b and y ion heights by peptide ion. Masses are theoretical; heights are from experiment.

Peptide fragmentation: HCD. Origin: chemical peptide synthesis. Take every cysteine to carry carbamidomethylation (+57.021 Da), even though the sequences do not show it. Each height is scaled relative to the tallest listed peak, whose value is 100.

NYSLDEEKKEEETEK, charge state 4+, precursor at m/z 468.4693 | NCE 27
- 147.113 (21) [y1]
- 276.155 (4) [y2]
- 278.114 (9) [b2]
- 377.203 (4) [y3]
- 383.859 (5) [y9^3]
- 426.874 (7) [y10^3]
- 446.717 (4) [y7^2]
- 465.216 (38) [y11^3]
- 502.911 (100) [y12^3]
- 510.764 (8) [y8^2]
- 531.921 (86) [y13^3]
- 554.269 (4) [b9^2]
- 575.285 (10) [y9^2]
- 586.276 (19) [y14^3]
- 639.807 (14) [y10^2]
- 697.320 (95) [y11^2]
- 753.862 (22) [y12^2]
- 764.331 (4) [y6]
- 797.378 (16) [y13^2]
- 892.426 (3) [y7]

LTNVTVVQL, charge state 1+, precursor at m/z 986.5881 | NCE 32
- 215.139 (16) [b2]
- 260.160 (39) [y2]
- 329.182 (97) [b3]
- 359.229 (21) [y3]
- 428.250 (100) [b4]
- 458.297 (3) [y4]
- 529.298 (76) [b5]
- 559.345 (4) [y5]
- 628.366 (83) [b6]
- 727.435 (30) [b7]
- 855.493 (8) [b8]

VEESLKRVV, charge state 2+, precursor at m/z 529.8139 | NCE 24
- 217.155 (3) [y2]
- 229.118 (53) [b2]
- 351.237 (9) [y6^2]
- 358.161 (17) [b3]
- 373.256 (19) [y3]
- 415.758 (96) [y7^2]
- 421.740 (12) [b7^2]
- 445.193 (7) [b4]
- 471.274 (45) [b8^2]
- 480.280 (100) [y8^2]
- 501.351 (28) [y4]
- 558.277 (7) [b5]
- 614.435 (13) [y5]
- 701.467 (37) [y6]
- 830.509 (61) [y7]
- 842.473 (5) [b7]
- 959.552 (11) [y8]

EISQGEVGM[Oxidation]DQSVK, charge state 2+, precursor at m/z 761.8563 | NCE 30
- 147.113 (36) [y1]
- 243.134 (26) [b2]
- 333.213 (17) [y3]
- 576.299 (14) [y5]
- 597.277 (13) [y11^2]
- 640.793 (16) [y12^2]
- 780.356 (100) [y7]
- 879.424 (61) [y8]
- 1008.467 (22) [y9]
- 1065.488 (74) [y10]
- 1280.579 (31) [y12]

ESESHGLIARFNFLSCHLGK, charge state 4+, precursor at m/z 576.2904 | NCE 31
- 147.113 (13) [y1]
- 204.134 (14) [y2]
- 217.082 (8) [b2]
- 227.642 (4) [y4^2]
- 307.658 (6) [y5^2]
- 317.218 (13) [y3]
- 351.174 (12) [y6^2]
- 454.277 (15) [y4]
- 521.614 (5) [y13^3]
- 614.308 (19) [y5]
- 614.309 (19) [b11^2]
- 624.002 (25) [y16^3]
- 653.012 (21) [y17^3]
- 671.331 (23) [b12^2]
- 696.027 (14) [y18^3]
- 701.340 (100) [y6]
- 725.037 (30) [y19^3]
- 725.375 (58) [y12^2]
- 744.865 (20) [b13^2]
- 781.917 (21) [y13^2]
- 814.424 (14) [y7]
- 866.969 (16) [y15^2]

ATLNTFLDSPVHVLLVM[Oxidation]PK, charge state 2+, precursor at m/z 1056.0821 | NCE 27
- 147.113 (7) [y1]
- 173.092 (9) [b2]
- 244.166 (100) [y2]
- 286.176 (6) [b3]
- 391.201 (78) [y3]
- 400.219 (18) [b4]
- 490.269 (28) [y4]
- 501.267 (33) [b5]
- 603.353 (30) [y5]
- 618.363 (12) [y11^2]
- 648.335 (25) [b6]
- 675.876 (5) [y12^2]
- 698.367 (6) [b13^2]
- 716.438 (41) [y6]
- 732.418 (14) [y13^2]
- 761.419 (11) [b7]
- 805.952 (27) [y14^2]
- 811.451 (5) [b15^2]
- 815.506 (19) [y7]
- 856.476 (28) [y15^2]
- 860.985 (3) [b16^2]
- 876.446 (17) [b8]
- 913.498 (43) [y16^2]
- 934.503 (6) [b17^2]
- 952.565 (26) [y8]
- 963.478 (9) [b9]
- 970.040 (31) [y17^2]
- 1020.564 (9) [y18^2]
- 1051.633 (7) [y9]
- 1148.686 (84) [y10]
- 1235.718 (83) [y11]
- 1296.658 (17) [b12]
- 1350.745 (91) [y12]
- 1395.727 (24) [b13]
- 1463.829 (74) [y13]
- 1508.811 (23) [b14]
- 1610.897 (40) [y14]
- 1621.895 (21) [b15]
- 1711.945 (11) [y15]
- 1720.963 (36) [b16]
- 1825.988 (5) [y16]
- 1867.999 (26) [b17]

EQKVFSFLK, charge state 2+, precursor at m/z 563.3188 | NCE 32
- 147.113 (77) [y1]
- 258.108 (18) [b2]
- 260.197 (39) [y2]
- 321.186 (1) [y5^2]
- 386.203 (2) [b3]
- 407.265 (16) [y3]
- 433.724 (1) [b7^2]
- 434.768 (22) [y7^2]
- 485.272 (10) [b4]
- 494.297 (38) [y4]
- 498.797 (4) [y8^2]
- 632.340 (2) [b5]
- 641.366 (100) [y5]
- 719.372 (2) [b6]
- 740.434 (75) [y6]
- 866.441 (3) [b7]
- 868.529 (52) [y7]
- 979.525 (4) [b8]
- 996.588 (1) [y8]